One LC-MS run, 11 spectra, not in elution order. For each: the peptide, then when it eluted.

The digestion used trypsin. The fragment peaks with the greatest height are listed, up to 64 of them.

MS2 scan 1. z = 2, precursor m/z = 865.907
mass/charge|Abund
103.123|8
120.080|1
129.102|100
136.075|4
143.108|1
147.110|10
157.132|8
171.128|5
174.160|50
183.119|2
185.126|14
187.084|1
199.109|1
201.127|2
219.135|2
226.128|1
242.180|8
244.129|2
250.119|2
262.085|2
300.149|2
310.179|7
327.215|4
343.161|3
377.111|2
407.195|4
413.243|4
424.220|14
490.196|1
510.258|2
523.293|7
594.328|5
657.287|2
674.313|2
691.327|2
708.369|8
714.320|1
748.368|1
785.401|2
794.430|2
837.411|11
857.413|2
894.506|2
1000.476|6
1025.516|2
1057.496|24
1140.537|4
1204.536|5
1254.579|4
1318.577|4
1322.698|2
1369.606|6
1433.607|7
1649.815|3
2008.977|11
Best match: LAIDNM(ox)GYENAVNYK
Certainty: 99%
Could also be: -
Ion assignments:
- y1, 147.110
- y2, 310.179
- y3, 424.220
- y4, 523.293
- y5, 594.328
- y6, 708.369
- y7, 837.411
- y8, 1000.476
- y9, 1057.496
- y10, 1204.536
- y11, 1318.577
- y12, 1433.607
- b2, 185.126
- b4, 413.243
- b6, 674.313
- y1-H2O, 129.102
- y3-NH3, 407.195
- y10-CH4SO, 1140.537
- y11-CH4SO, 1254.579
- y12-CH4SO, 1369.606
- b5-NH3, 510.258
- b6-NH3, 657.287
- b7-NH3, 714.320
- a2, 157.132
- internal-IDN, 343.161
- internal-DNM(ox), 377.111
- internal-IDNM(ox), 490.196
- imm. Y, 136.075
Eluted at 25.6 min

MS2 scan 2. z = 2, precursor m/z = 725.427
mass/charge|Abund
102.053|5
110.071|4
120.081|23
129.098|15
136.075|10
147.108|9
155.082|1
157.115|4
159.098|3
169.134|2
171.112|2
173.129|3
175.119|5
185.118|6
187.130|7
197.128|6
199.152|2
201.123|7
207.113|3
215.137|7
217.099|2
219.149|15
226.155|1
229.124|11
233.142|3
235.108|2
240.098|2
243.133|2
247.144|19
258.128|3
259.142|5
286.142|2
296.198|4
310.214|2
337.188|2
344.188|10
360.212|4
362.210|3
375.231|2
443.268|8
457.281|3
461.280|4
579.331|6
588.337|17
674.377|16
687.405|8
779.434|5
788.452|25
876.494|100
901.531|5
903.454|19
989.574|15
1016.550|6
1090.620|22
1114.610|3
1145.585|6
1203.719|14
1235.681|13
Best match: VFLTLPSLGLAYR
Certainty: 99%
Could also be: -
Ion assignments:
- y1, 175.119
- y5, 579.331
- y7, 779.434
- y8, 876.494
- y9, 989.574
- y10, 1090.620
- y11, 1203.719
- b2, 247.144
- b4, 461.280
- b4-H2O, 443.268
- a2, 219.149
- internal-LG, 171.112
- internal-SL-CO, 173.129
- internal-LT-H2O, 197.128
- internal-SL, 201.123
- internal-AY-CO, 207.113
- internal-LT, 215.137
- internal-AY, 235.108
- internal-FLT, 362.210
- imm. F, 120.081
- imm. Y, 136.075
Eluted at 69.5 min

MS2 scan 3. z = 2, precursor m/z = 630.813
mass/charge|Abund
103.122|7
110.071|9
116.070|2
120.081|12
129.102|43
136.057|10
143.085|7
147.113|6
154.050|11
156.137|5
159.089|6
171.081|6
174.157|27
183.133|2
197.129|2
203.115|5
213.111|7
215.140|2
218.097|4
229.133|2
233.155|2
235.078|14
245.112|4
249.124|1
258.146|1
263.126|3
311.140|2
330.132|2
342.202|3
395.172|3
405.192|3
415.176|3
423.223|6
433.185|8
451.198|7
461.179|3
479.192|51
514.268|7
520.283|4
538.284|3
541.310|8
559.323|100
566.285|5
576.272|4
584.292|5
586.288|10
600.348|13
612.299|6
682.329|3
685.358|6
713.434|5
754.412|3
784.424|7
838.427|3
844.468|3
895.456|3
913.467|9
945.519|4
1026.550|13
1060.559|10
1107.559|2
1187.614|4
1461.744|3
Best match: SM(ox)LEVVYFEK
Certainty: 99%
Could also be: -
Ion assignments:
- y1, 147.113
- y3, 423.223
- y4, 586.288
- y5, 685.358
- y6, 784.424
- y7, 913.467
- y8, 1026.550
- b2, 235.078
- b5, 576.272
- y1-H2O, 129.102
- y2-H2O, 258.146
- y7-H2O, 895.456
- imm. F, 120.081
Eluted at 38.8 min

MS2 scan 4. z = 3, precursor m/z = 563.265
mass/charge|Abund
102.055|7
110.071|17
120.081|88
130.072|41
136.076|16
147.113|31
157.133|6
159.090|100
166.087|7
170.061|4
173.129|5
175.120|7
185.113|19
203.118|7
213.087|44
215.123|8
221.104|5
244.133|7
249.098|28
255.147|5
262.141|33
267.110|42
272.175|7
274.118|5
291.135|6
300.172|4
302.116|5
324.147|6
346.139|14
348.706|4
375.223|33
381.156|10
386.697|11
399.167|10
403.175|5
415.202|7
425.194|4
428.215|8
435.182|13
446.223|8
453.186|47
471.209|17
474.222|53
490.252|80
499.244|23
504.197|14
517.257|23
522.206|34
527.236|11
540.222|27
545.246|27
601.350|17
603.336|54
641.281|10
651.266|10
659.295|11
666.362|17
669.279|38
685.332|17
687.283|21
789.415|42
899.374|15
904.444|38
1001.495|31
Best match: EHWSFPDWIDLDK
Certainty: 99%
Could also be: -
Ion assignments:
- y1, 147.113
- y2, 262.141
- y3, 375.223
- y4, 490.252
- y5, 603.336
- y6, 789.415
- y7, 904.444
- y8, 1001.495
- b2, 267.110
- b3, 453.186
- b4, 540.222
- b7, 899.374
- y2-H2O, 244.133
- y6-NH3(2+), 386.697
- b2-H2O, 249.098
- b3-H2O, 435.182
- b4-H2O, 522.206
- b5-H2O, 669.279
- a1, 102.055
- a3, 425.194
- internal-PD, 213.087
- internal-WI-CO, 272.175
- internal-WS, 274.118
- internal-WI, 300.172
- internal-DW, 302.116
- internal-HW, 324.147
- internal-PDW, 399.167
- imm. H, 110.071
- imm. F, 120.081
- imm. W, 159.090
Eluted at 61.5 min

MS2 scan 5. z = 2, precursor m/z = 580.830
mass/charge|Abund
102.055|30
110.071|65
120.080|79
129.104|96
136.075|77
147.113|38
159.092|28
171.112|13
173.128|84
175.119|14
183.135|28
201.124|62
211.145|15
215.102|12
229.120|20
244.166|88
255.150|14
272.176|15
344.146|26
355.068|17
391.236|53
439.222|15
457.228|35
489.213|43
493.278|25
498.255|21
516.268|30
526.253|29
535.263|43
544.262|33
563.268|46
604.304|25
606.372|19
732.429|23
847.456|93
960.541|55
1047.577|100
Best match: ISIDDLLFPK
Certainty: 99%
Could also be: -
Ion assignments:
- y1, 147.113
- y2, 244.166
- y3, 391.236
- y6, 732.429
- y7, 847.456
- y8, 960.541
- y9, 1047.577
- b2, 201.124
- b5, 544.262
- y1-H2O, 129.104
- b5-H2O, 526.253
- a2, 173.128
- a5, 516.268
- internal-ID, 229.120
- internal-IDD, 344.146
- internal-IDDL, 457.228
- imm. F, 120.080
Eluted at 70.6 min

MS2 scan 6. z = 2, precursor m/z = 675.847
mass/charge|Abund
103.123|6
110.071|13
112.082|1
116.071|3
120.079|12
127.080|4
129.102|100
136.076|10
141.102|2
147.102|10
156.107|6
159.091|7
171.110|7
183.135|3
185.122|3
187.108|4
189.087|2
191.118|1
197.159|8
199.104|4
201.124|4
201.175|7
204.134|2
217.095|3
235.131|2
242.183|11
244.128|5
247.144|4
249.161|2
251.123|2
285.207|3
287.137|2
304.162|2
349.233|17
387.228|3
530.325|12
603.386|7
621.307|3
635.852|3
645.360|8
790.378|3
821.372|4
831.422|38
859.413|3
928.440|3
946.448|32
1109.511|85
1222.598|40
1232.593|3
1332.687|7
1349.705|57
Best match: KLYDGEDIIER
Certainty: 99%
Could also be: -
Ion assignments:
- y2, 304.162
- y4, 530.325
- y5, 645.360
- y7, 831.422
- y8, 946.448
- y9, 1109.511
- y10, 1222.598
- b2, 242.183
- b7, 821.372
- y2-NH3, 287.137
- y8-H2O, 928.440
- imm. Y, 136.076
Eluted at 17.8 min

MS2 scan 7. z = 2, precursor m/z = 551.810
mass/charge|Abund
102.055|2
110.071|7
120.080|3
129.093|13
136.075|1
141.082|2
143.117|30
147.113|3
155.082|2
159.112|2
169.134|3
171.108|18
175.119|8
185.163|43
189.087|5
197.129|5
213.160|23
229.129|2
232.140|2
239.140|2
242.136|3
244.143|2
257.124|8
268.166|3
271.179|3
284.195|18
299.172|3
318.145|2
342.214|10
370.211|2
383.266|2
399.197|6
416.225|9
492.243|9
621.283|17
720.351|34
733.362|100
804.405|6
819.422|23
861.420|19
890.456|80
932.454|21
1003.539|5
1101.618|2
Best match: VIAVVESTER
Certainty: 99%
Could also be: -
Ion assignments:
- y1, 175.119
- y4, 492.243
- y5, 621.283
- y6, 720.351
- y7, 819.422
- y8, 890.456
- y9, 1003.539
- b2, 213.160
- b3, 284.195
- b4, 383.266
- a2, 185.163
- internal-ST, 189.087
- imm. E, 102.055
Eluted at 12.0 min

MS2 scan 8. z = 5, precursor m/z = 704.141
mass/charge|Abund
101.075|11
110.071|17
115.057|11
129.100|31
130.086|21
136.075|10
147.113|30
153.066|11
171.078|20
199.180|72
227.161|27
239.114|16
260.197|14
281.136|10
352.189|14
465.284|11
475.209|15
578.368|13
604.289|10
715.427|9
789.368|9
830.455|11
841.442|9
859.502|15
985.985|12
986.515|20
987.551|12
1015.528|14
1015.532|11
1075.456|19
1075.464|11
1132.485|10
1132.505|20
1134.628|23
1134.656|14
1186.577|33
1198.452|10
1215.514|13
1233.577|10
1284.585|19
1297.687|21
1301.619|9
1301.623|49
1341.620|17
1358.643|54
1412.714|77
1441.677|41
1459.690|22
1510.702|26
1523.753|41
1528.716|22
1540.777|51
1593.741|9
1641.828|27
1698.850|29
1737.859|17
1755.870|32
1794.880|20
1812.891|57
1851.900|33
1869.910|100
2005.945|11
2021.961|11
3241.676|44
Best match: LITHIHDGQGNDGTSTGGGGTQDYFQRPTSGTLK
Certainty: 99%
Could also be: -
Ion assignments:
- y1, 147.113
- y2, 260.197
- y8, 859.502
- y9, 987.551
- y10, 1134.628
- y11, 1297.687
- y12, 1412.714
- y13, 1540.777
- y14, 1641.828
- y15, 1698.850
- y16, 1755.870
- y17, 1812.891
- y18, 1869.910
- y19(2+), 985.985
- b4, 465.284
- b5, 578.368
- b6, 715.427
- b7, 830.455
- b9, 1015.532
- b12, 1301.623
- b13, 1358.643
- b14, 1459.690
- y1-NH3, 130.086
- y13-NH3, 1523.753
- y16-H2O, 1737.859
- y17-H2O, 1794.880
- y18-H2O, 1851.900
- b12-NH3, 1284.585
- b13-NH3, 1341.620
- b14-H2O, 1441.677
- b15-H2O, 1528.716
- a2, 199.180
- internal-TH, 239.114
- imm. H, 110.071
- imm. Y, 136.075
Eluted at 15.4 min

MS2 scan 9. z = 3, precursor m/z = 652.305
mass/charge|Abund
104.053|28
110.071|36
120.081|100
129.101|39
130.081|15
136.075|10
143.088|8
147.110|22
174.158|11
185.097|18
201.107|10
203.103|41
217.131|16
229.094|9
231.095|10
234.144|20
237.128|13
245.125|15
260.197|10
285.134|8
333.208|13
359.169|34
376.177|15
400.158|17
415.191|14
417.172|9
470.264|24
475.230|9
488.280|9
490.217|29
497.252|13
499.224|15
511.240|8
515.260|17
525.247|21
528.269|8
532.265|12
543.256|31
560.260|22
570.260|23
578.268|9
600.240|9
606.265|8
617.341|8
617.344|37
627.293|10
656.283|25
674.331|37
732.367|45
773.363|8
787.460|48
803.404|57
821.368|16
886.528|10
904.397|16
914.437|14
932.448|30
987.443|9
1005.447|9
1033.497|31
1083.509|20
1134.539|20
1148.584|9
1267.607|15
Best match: MPFNPSFTTEADFHVSK
Certainty: 99%
Could also be: -
Ion assignments:
- y1, 147.110
- y2, 234.144
- y3, 333.208
- y4, 470.264
- y5, 617.341
- y6, 732.367
- y7, 803.404
- y8, 932.448
- y9, 1033.497
- y10, 1134.539
- b4, 490.217
- b7, 821.368
- y1-H2O, 129.101
- y8-H2O, 914.437
- b6-H2O, 656.283
- b8-H2O, 904.397
- b9-H2O, 1005.447
- a2, 201.107
- internal-TT, 203.103
- internal-FH, 285.134
- internal-PFN, 359.169
- internal-DFH, 400.158
- internal-PFNPS, 543.256
- imm. M, 104.053
- imm. H, 110.071
- imm. F, 120.081
Eluted at 42.5 min

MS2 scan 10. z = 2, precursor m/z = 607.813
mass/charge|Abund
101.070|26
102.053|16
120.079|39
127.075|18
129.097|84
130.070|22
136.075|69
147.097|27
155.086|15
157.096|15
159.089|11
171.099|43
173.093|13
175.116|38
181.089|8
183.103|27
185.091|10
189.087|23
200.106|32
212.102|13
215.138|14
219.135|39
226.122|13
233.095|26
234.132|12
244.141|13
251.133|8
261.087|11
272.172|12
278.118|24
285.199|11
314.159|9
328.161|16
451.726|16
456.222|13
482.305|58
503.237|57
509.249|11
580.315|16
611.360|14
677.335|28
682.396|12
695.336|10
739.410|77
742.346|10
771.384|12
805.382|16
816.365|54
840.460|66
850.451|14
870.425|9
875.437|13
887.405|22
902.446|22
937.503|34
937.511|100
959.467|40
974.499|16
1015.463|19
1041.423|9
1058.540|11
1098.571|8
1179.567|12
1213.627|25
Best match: YNPTGAEPIPR
Certainty: 99%
Could also be: -
Ion assignments:
- y1, 175.116
- y2, 272.172
- y4, 482.305
- y5, 611.360
- y6, 682.396
- y7, 739.410
- y8, 840.460
- y9, 937.511
- b2, 278.118
- b2-NH3, 261.087
- imm. Y, 136.075
Eluted at 11.8 min

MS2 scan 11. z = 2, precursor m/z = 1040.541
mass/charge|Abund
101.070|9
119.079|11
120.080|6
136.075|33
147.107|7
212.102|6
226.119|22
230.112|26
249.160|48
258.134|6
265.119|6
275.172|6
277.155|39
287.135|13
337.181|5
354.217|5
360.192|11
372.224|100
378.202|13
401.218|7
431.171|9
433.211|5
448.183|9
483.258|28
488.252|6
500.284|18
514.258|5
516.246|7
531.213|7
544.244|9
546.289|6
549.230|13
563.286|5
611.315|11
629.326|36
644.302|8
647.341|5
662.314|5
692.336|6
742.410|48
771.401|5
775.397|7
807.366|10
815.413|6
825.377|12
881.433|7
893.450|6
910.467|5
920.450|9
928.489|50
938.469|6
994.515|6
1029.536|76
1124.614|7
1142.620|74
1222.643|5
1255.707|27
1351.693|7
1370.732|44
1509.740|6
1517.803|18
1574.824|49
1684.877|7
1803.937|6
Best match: LYTQGFDILTWLEQPQK
Certainty: 99%
Could also be: -
Ion assignments:
- y2, 275.172
- y3, 372.224
- y4, 500.284
- y5, 629.326
- y6, 742.410
- y7, 928.489
- y8, 1029.536
- y9, 1142.620
- y10, 1255.707
- y11, 1370.732
- y12, 1517.803
- y13, 1574.824
- y15, 1803.937
- b2, 277.155
- b3, 378.202
- b5, 563.286
- b7, 825.377
- b8, 938.469
- y4-NH3, 483.258
- y5-H2O, 611.315
- y9-H2O, 1124.614
- y14-H2O, 1684.877
- b3-H2O, 360.192
- b4-H2O, 488.252
- b6-H2O, 692.336
- b7-H2O, 807.366
- b8-H2O, 920.450
- a2, 249.160
- a8, 910.467
- internal-TQ-H2O, 212.102
- internal-QP, 226.119
- internal-TQ, 230.112
- internal-YT, 265.119
- internal-TQG, 287.135
- internal-LTW, 401.218
- internal-GFDI, 433.211
- internal-QGFD, 448.183
- imm. Q, 101.070
- imm. F, 120.080
- imm. Y, 136.075
Eluted at 85.1 min